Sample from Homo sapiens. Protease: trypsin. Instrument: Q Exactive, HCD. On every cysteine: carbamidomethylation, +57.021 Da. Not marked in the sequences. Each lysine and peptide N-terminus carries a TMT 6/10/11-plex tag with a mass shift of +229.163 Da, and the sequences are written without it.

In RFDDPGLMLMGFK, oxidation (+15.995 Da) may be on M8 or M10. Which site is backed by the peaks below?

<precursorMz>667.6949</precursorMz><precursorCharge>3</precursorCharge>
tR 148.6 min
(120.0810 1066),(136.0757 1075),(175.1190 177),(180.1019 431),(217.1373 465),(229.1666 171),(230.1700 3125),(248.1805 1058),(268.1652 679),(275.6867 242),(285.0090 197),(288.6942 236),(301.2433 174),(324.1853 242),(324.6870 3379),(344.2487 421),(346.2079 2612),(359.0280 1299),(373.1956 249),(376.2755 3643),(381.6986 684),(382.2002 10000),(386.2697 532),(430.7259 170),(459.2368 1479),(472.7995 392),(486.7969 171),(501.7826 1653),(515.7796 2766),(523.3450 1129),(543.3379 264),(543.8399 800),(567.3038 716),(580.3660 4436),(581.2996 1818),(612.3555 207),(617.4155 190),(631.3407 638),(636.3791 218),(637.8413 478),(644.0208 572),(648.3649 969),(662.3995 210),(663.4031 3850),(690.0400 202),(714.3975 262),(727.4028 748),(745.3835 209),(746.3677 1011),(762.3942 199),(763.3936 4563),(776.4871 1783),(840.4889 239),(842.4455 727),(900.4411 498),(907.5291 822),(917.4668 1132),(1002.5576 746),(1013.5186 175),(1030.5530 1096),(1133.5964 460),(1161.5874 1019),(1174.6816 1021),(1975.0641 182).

The site of modification is M10; the peptide is RFDDPGLMLM[Oxidation]GFK. M10 fits b(8) 2+ at 581.2996, y(4) at 727.4028 and b(8) at 1161.5874; the alternative, M8, fails to.

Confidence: 99%
Identified fragments:
| m/z | ion |
|---|---|
| 120.0810 | imm. F |
| 230.1700 | whole tag |
| 268.1652 | int. PGL |
| 324.6870 | b(3) 2+ |
| 373.1956 | b(4)-H2O 2+ |
| 376.2755 | y(1) |
| 382.2002 | b(4) 2+ |
| 386.2697 | b(1) |
| 430.7259 | b(5) 2+ |
| 459.2368 | b(6) 2+ |
| 515.7796 | b(7) 2+ |
| 523.3450 | y(2) |
| 580.3660 | y(3) |
| 581.2996 | b(8) 2+ |
| 631.3407 | b(3)-NH3 |
| 637.8413 | b(9) 2+ |
| 648.3649 | b(3) |
| 663.4031 | y(4)-CH4SO |
| 727.4028 | y(4) |
| 745.3835 | b(4)-H2O |
| 746.3677 | b(4)-NH3 |
| 763.3936 | b(4) |
| 776.4871 | y(5)-CH4SO |
| 840.4889 | y(5) |
| 900.4411 | b(6)-NH3 |
| 907.5291 | y(6)-CH4SO |
| 917.4668 | b(6) |
| 1002.5576 | a(7) |
| 1013.5186 | b(7)-NH3 |
| 1030.5530 | b(7) |
| 1133.5964 | a(8) |
| 1161.5874 | b(8) |
| 1174.6816 | y(9)-CH4SO |